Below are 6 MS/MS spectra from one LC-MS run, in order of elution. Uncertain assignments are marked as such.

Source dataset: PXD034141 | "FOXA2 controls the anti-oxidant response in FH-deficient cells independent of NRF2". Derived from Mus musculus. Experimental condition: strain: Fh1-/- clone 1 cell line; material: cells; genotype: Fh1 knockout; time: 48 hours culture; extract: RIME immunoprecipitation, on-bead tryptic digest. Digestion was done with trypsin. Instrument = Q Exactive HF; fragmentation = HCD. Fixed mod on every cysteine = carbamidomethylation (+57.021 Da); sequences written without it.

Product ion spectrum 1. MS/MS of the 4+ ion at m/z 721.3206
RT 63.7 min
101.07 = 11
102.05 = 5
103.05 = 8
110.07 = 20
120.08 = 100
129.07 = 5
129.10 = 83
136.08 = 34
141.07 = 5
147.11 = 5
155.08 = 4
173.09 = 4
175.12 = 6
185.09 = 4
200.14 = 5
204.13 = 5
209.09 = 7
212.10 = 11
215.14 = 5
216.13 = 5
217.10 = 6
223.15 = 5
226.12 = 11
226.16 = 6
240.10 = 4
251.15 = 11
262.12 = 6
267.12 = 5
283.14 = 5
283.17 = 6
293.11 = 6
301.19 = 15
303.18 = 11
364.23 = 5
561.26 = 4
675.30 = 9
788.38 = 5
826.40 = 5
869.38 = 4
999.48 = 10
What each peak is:
175.12: y1
303.18: y2
561.26: y4
675.30: y5
788.38: y6
999.48: y8
262.12: b2
101.07: imm Q
102.05: imm E
120.08: imm F
136.08: imm Y
Possible peptides:
#1 FNKDQQSAFYEILNM[Oxidation]PNLNEEQR + a calcium ion in place of two protons (+37.947 Da) (site open) (confidence 0.40)

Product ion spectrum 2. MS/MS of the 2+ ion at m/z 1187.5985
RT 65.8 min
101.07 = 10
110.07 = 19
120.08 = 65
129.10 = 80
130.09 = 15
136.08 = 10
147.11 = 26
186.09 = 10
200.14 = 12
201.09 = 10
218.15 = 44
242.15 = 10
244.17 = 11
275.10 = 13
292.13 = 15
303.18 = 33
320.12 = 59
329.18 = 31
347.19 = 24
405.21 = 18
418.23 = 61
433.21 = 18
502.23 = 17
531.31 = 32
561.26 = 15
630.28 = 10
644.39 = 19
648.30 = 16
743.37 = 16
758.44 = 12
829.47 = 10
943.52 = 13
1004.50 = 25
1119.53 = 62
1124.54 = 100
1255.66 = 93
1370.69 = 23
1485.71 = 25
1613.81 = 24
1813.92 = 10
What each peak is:
147.11: y1
218.15: y2
347.19: y3
418.23: y4
531.31: y5
644.39: y6
758.44: y7
829.47: y8
129.10: y1-H2O
130.09: y1-NH3
200.14: y2-H2O
329.18: y3-H2O
630.28: b6-NH3
743.37: b7-NH3
101.07: imm Q
120.08: imm F
Possible peptides:
#1 NGFIQSLK[Formyl]DDPSQSANLLAEAK (confidence 0.25)
#2 NGFIQSLKDDPSQS[Formyl]ANLLAEAK (confidence 0.05)
#3 NGFIQSLKDDPS[Formyl]QSANLLAEAK (confidence 0.05)
Too few site-determining ions to place the modification firmly.

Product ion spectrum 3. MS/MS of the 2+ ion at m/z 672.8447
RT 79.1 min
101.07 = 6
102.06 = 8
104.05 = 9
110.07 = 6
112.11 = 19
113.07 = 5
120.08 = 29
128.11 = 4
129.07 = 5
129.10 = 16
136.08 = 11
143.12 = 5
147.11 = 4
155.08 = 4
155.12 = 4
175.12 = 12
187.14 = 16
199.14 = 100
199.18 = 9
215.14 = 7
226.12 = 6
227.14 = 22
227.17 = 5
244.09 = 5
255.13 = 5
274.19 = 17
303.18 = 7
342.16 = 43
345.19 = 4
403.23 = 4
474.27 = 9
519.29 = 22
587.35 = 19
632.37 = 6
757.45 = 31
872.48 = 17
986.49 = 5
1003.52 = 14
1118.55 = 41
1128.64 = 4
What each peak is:
175.12: y1
274.19: y2
403.23: y3
474.27: y4
587.35: y5
757.45: y7
872.48: y8
1003.52: y9
1118.55: y10
227.14: b2
342.16: b3
986.49: y9-NH3
199.14: a2
199.18: internal II-CO
227.17: internal II
102.06: imm E
104.05: imm M
Possible peptides:
#1 [Delta:H(2)C(2)]-SLDMDGIIAEVR (confidence 0.75)

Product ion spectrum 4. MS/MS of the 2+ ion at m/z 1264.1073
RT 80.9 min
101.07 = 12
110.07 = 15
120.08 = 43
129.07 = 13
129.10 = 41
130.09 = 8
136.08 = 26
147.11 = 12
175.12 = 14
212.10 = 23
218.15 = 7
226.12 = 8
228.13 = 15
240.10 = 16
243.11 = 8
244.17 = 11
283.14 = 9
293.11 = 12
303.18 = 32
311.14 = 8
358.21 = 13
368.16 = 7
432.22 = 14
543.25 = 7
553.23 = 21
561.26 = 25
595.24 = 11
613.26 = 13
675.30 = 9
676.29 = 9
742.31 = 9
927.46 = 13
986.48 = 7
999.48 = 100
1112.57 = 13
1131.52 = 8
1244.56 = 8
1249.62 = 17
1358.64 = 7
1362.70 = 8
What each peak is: none made
Possible peptides: unknown

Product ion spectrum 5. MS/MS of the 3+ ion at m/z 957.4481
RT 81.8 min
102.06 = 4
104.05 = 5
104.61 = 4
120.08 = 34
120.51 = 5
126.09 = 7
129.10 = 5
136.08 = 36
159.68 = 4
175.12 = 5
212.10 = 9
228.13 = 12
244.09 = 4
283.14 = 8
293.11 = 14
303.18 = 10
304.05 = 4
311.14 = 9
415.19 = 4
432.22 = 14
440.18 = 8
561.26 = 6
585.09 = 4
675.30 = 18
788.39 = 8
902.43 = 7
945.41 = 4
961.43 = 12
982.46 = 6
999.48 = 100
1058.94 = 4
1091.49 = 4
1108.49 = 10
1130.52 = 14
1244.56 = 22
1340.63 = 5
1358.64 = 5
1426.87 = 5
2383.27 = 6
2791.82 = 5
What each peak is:
175.12: y1
303.18: y2
561.26: y4
788.39: y6
902.43: y7
999.48: y8
1130.52: y9
1244.56: y10
432.22: b3
675.30: b5
961.43: b8
1108.49: b9
982.46: y8-NH3
1340.63: y11-NH3
415.19: b3-NH3
1091.49: b9-NH3
212.10: internal PN
228.13: internal LN
244.09: internal DQ
283.14: internal FY-CO
293.11: internal YE
311.14: internal FY
440.18: internal FYE
102.06: imm E
104.05: imm M
120.08: imm F
126.09: imm K(ac)-NH3
136.08: imm Y
Possible peptides:
#1 FNK[Acetyl]DQQSAFYEILNMPNLNEEQR (confidence 0.60)
#2 [Acetyl]-FNKDQQSAFYEILNMPNLNEEQR (confidence 0.25)
Too few site-determining ions to place the modification firmly.

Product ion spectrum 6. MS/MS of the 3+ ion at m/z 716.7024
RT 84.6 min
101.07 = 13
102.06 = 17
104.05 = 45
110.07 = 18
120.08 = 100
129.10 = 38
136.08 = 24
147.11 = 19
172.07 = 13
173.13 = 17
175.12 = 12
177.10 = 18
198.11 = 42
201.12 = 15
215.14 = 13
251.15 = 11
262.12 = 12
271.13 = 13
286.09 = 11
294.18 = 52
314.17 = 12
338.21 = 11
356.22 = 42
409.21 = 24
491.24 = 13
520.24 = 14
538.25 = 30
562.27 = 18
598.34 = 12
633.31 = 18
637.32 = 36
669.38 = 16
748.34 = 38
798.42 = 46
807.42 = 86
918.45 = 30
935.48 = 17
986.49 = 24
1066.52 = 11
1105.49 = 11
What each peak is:
147.11: y1
294.18: y2
409.21: y3
538.25: y4
637.32: y5
807.42: y7
935.48: y8
1066.52: y9
356.22: b2
598.34: b4
669.38: b5
798.42: b6
129.10: y1-H2O
520.24: y4-H2O
918.45: y8-NH3
338.21: b2-H2O
172.07: internal GN
314.17: internal LEA
101.07: imm Q
102.06: imm E
104.05: imm M
120.08: imm F
Possible peptides:
#1 LK[Glutaryl]LEAELGNMQGLVEDFK (confidence 0.90)
Matched intensity: 68%
Bonds covered: 12 of 17